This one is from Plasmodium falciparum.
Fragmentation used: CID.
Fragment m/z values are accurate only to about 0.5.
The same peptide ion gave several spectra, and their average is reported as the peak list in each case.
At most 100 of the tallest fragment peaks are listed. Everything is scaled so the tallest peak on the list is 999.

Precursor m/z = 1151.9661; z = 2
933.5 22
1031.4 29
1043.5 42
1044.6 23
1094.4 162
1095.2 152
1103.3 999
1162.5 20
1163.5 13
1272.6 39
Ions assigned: [(1043.5, "y(9)"), (1272.6, "y(11)"), (1031.4, "b(8)"), (933.5, "b(8)-H3PO4"), (1162.5, "b(10)-H3PO4"), (1103.3, "prec-H3PO4^2"), (1044.6, "y(9) 13C"), (1163.5, "b(10)-H3PO4 13C")]
Proposed peptides: {"REGYNS(+79.97)EDNDNTAGNYYLK": "tentative"}